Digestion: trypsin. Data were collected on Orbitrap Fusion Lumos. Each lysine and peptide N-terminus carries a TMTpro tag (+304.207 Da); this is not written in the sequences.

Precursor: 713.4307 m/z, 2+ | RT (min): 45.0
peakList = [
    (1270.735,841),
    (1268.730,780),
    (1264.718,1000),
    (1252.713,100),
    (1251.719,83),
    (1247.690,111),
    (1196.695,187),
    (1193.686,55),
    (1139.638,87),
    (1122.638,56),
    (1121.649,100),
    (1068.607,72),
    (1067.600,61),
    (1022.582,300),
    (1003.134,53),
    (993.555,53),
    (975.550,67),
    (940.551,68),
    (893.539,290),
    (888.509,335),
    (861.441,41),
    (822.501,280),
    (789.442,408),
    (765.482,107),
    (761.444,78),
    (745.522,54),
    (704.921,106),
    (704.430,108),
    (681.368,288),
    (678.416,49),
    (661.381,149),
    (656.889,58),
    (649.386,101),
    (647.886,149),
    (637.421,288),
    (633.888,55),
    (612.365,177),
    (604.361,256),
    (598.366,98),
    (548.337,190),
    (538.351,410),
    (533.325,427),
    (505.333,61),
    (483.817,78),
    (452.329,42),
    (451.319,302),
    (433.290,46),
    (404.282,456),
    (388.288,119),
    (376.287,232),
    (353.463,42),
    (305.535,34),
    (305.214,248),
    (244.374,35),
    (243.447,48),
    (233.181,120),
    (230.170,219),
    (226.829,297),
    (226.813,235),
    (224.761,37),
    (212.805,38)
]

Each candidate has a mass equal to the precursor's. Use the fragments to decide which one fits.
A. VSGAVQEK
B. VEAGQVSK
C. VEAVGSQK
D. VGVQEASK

B fits best. Ion matches (b and y): 5 for A, 14 for B, 8 for C and 6 for D.

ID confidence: 99%
Fragment assignments: 451.32 = y(1), 538.35 = y(2), 637.42 = y(3), 765.48 = y(4), 822.50 = y(5), 893.54 = y(6), 1022.58 = y(7), 404.28 = b(1), 533.33 = b(2), 604.36 = b(3), 661.38 = b(4), 789.44 = b(5), 888.51 = b(6), 975.55 = b(7), 376.29 = a(1), 505.33 = a(2), 761.44 = a(5), 704.43 = prec-H2O++, 704.92 = prec-NH3++, 305.21 = cleaved tag